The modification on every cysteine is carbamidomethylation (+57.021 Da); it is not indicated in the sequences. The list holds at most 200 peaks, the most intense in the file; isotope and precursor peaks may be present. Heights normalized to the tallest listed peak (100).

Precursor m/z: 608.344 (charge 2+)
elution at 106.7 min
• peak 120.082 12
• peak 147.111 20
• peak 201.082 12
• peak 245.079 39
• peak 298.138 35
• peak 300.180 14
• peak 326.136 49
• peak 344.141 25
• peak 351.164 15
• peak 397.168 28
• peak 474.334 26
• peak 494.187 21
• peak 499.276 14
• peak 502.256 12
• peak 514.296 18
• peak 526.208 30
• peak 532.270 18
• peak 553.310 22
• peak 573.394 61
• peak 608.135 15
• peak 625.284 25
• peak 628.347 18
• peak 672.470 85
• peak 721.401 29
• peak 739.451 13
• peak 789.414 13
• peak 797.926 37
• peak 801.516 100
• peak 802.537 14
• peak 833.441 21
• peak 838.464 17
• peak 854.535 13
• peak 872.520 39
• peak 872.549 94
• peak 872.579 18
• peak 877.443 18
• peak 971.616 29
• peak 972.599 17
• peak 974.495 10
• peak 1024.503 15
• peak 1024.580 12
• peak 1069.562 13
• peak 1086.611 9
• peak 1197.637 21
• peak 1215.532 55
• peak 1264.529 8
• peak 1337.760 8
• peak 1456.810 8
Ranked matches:
* EDVAEVVTLIK (very strong)
Mods: none; Formula: C54H94N12O19; Calculated monoisotopic mass: 1214.6758 Da; Explained intensity: 51%; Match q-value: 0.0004; From protein: D-fructose-1,6-bisphosphate 1-phosphohydrolase (D915_009479, A0A4E0QXE5); Protein's organism: Fasciola hepatica; Neutral mass: 1214.673 Da; Order not fixed by the main ion series: E1-D2, T8-I10
Peak labels:
m/z 147.111: y1
m/z 245.079: b2
m/z 326.136: b3-H2O
m/z 344.141: b3
m/z 397.168: b4-H2O
m/z 474.334: y4
m/z 526.208: b5-H2O
m/z 573.394: y5
m/z 625.284: b6-H2O
m/z 672.470: y6
m/z 801.516: y7
m/z 854.535: y8-H2O
m/z 872.549: y8
m/z 971.616: y9
m/z 1069.562: b10

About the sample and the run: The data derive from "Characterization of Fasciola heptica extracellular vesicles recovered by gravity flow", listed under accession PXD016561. Organism: Fasciola hepatica. Recorded for this sample: material: extracellular vesicles from excretory-secretory products; time: adult stage, 5 h culture; extract: gravity flow dialysis isolation. Protein digestion was performed with trypsin.